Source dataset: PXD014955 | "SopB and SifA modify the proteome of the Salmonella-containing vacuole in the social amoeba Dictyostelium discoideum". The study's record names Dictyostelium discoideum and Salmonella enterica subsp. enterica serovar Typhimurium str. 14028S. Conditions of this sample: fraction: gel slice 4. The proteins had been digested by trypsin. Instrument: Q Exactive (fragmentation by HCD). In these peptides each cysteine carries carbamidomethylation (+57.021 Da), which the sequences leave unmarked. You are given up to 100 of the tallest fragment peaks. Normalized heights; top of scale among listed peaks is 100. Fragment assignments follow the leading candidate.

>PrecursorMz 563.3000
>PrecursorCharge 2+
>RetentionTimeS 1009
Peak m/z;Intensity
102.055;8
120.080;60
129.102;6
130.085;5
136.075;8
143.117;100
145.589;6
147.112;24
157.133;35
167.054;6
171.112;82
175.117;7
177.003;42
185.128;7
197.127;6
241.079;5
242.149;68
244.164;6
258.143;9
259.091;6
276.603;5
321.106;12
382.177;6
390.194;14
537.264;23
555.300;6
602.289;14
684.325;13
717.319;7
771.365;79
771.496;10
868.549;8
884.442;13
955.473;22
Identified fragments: 102.06 -> immonium E; 120.08 -> immonium F; 129.10 -> y1-H2O; 130.09 -> y1-NH3; 143.12 -> a2; 147.11 -> y1; 157.13 -> internal-LA-CO; 171.11 -> b2; 185.13 -> internal-LA; 242.15 -> b3; 258.14 -> y2-H2O; 390.19 -> y3; 537.26 -> y4; 684.33 -> y5; 771.37 -> y6; 884.44 -> y7; 955.47 -> y8
Leading candidate: GLAISFFNEK
Chance of being right: 0.99
Runners-up: n/a
Modifications: none; Theoretical neutral mass: 1124.5866 Da; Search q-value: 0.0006; Protein match: Probable ATP-dependent RNA helicase ddx3 (ddx3, Q54QS3); Location: 602-611; Species: Dictyostelium discoideum; Order not fixed by the main ion series: G1-L2, N8-E9